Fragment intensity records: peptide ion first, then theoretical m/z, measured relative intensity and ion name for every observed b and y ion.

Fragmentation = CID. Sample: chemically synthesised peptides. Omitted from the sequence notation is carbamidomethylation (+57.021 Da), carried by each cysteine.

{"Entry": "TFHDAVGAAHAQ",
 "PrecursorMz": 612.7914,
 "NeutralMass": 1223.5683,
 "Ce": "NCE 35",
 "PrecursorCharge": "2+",
 "msms": {"488.7334": [100, "y10++"], "554.2681": [32, "y6"], "539.7569": [26, "b11++"], "839.4006": [23, "y9"], "671.3148": [17, "b6"], "653.3365": [16, "y7"], "724.3737": [15, "y8"], "572.2463": [13, "b5"], "504.2383": [12, "b10++"], "386.1823": [10, "b3"], "501.2092": [8, "b4"], "1078.5065": [8, "b11"], "497.2467": [7, "y5"], "870.4105": [7, "b9"], "355.1725": [6, "y3"], "562.2676": [6, "y11++"], "976.4595": [6, "y10"], "426.2096": [5, "y4"], "799.3734": [5, "b8"], "1007.4694": [5, "b10"], "728.3362": [4, "b7"], "218.1135": [2, "y2"], "249.1234": [1, "b2"], "400.1903": [1, "b8++"]}}

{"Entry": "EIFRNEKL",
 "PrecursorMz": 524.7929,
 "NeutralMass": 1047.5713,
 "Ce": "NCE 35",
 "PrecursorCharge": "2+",
 "msms": {"459.2456": [100, "b7++"], "789.3890": [57, "b6"], "806.4519": [52, "y6"], "403.7296": [26, "y6++"], "243.1339": [22, "b2"], "503.2824": [22, "y4"], "260.1969": [17, "y2"], "460.2716": [17, "y7++"], "917.4839": [17, "b7"], "395.1981": [13, "b6++"], "659.3835": [13, "y5"], "546.3035": [9, "b4"], "660.3464": [9, "b5"]}}

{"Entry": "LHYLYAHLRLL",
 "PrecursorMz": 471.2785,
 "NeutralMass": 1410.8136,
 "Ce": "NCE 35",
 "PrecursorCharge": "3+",
 "msms": {"581.3426": [100, "y9++"], "251.1503": [21, "b2"], "443.2689": [11, "y7++"], "640.8668": [11, "b10++"], "514.3712": [10, "y4"], "326.2187": [9, "y5++"], "499.8109": [8, "y8++"], "649.8720": [7, "y10++"], "651.4301": [7, "y5"], "401.2871": [6, "y3"], "449.7321": [6, "b7++"], "414.2136": [5, "b3"], "761.3981": [4, "b6"], "361.7372": [3, "y6++"], "584.3247": [3, "b9++"], "722.4672": [3, "y6"], "885.5305": [3, "y7"], "245.1860": [1, "y2"], "527.2977": [1, "b4"]}}

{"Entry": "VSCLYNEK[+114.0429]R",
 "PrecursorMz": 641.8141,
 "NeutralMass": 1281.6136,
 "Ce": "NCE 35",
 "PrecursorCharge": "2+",
 "msms": {"623.2858": [100, "b5"], "823.4057": [66, "y5"], "548.7639": [58, "y7++"], "660.3423": [38, "y4"], "592.2798": [34, "y8++"], "417.2568": [27, "y2"], "936.4897": [26, "y6"], "546.2994": [23, "y3"], "460.2224": [12, "b4"], "347.1384": [10, "b3"], "1108.5092": [10, "b8"], "554.7582": [7, "b8++"], "866.3713": [7, "b7"], "737.3287": [6, "b6"], "1096.5204": [6, "y7"], "330.6748": [3, "y4++"], "468.7485": [3, "y6++"], "412.2065": [2, "y5++"]}}

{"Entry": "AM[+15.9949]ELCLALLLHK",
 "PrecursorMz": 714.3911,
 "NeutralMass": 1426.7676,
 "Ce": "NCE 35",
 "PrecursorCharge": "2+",
 "msms": {"967.5757": [100, "y8"], "694.4610": [48, "y6"], "1209.7024": [47, "y10"], "510.3398": [40, "y4"], "1080.6598": [39, "y9"], "807.5451": [38, "y7"], "623.4239": [37, "y5"], "397.2558": [32, "y3"], "1031.5264": [28, "b9"], "918.4423": [27, "b8"], "605.3549": [24, "y10++"], "284.1717": [20, "y2"], "348.1224": [17, "b3"], "1144.6105": [17, "b10"], "1281.6694": [16, "b11"], "678.8726": [15, "y11++"], "805.3583": [15, "b7"], "461.2065": [14, "b4"], "734.3212": [8, "b6"], "621.2371": [7, "b5"], "219.0798": [5, "b2"], "641.3383": [5, "b11++"], "540.8336": [4, "y9++"], "484.2915": [2, "y8++"]}}